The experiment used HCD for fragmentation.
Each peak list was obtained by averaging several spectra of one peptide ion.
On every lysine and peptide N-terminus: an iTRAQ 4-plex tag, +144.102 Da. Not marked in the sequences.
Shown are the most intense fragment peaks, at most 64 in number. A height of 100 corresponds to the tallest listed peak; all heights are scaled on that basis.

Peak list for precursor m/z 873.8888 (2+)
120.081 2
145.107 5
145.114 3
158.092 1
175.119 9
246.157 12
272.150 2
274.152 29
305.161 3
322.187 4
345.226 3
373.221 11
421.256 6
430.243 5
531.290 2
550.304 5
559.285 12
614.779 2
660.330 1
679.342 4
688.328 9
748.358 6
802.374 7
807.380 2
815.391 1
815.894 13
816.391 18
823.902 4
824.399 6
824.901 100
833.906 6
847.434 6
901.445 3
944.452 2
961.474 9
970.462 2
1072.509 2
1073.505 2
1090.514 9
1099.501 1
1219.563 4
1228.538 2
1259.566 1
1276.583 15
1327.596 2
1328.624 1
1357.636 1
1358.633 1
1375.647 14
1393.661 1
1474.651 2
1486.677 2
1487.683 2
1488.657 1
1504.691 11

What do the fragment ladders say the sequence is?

Neutral precursor mass: 1745.763 Da, from m/z 873.8888 at charge 2+.

With water plus a proton (19.018) as the starting point, the y ladder from the C-terminus reads:
y1 175.119: +156.101 = R
y2 322.187: +147.068 = F
y3 421.256: +99.069 = V
y4 550.304: +129.048 = E
y5 679.342: +129.038 = E
Going from the last y ion to the whole peptide (MH+): 1067.43 = an unread stretch

Take a proton (1.007) as the start and read the b series from the N-terminus:
b1 274.152: +273.145 = E with the terminal +144.10
b2 373.221: +99.069 = V
b3 430.243: +57.022 = G
b4 559.285: +129.042 = E
b5 688.328: +129.043 = E
b6 802.374: +114.046 = N
b7 901.445: +99.071 = V

Across the two ladders, b 901.445 to the complement of y 679.342: 166.99 = S(+79.97)

The spectrum is assigned to EVGEENVS(ph)EEVFR, calculated mass 1745.763 Da.

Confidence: 99%
Ion assignments: 824.901 p-H3PO4++, 274.152 b1+, 1276.583 y11-H3PO4+, 1375.647 y12-H3PO4+, 246.157 a1+, 559.285 b4+, 373.221 b2+, 1090.514 y9-H3PO4+, 961.474 y8-H3PO4+, 175.119 y1+, 688.328 b5+, 802.374 b6+, 748.358 y6-H3PO4+, 421.256 y3+, 847.434 y7-H3PO4+, 550.304 y4+, 430.243 b3+, 145.107 tag ion, 679.342 y5+, 322.187 y2+, 1219.563 y10-H3PO4+, 345.226 a2+, 305.161 y2-NH3+, 901.445 b7+, 1228.538 b10-H3PO4+, 970.462 b8-H3PO4+, 120.081 imm(F), 531.290 a4+, 1099.501 b9-H3PO4+, 158.092 y1-NH3+, 660.330 a5+